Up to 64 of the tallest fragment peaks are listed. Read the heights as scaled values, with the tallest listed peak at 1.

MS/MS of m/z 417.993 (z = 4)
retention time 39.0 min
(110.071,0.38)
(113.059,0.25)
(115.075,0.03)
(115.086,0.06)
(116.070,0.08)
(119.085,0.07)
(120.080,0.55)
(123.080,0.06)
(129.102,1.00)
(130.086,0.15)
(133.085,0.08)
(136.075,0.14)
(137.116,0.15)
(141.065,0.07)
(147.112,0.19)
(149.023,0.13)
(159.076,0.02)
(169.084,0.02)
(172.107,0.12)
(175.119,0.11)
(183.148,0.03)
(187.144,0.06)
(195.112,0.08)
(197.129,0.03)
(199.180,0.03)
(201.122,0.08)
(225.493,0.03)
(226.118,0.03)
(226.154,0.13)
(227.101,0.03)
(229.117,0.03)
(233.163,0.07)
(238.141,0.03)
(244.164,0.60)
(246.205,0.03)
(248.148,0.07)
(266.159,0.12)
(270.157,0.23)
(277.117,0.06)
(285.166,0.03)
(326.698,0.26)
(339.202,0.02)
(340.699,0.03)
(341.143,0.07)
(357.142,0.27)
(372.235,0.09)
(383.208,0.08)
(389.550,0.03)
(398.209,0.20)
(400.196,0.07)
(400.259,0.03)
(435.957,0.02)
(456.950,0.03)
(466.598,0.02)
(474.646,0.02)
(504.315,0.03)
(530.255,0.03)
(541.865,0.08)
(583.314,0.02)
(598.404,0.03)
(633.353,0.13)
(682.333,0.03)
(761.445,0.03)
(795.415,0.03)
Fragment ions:
147.112	y1
244.164	y2
504.315	y4
633.353	y5
761.445	y6
266.159	b2
340.699	b6 2+
795.415	b7
398.209	b7 2+
583.314	b10 2+
129.102	y1-H2O
130.086	y1-NH3
226.154	y2-H2O
248.148	b2-H2O
530.255	internal PGFLD
110.071	imm(H)
120.080	imm(F)
Match: HKPGFLDLKEFLPK
How sure: 99%
Not ruled out: none found
PTMs: none; Calculated mass: 1667.9399 Da; Share of listed intensity explained: 52%; Taxon: Homo sapiens; Measured neutral mass: 1667.943 Da; Residues whose order the peaks leave open: H1-K2, P3-L6, F11-L12

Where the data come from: The biological material was derived from Homo sapiens. Sample conditions: material: primary proximal tubular epithelial cells; method: SILAC spike-in (heavy reference), Q Exactive. Fragmentation: HCD.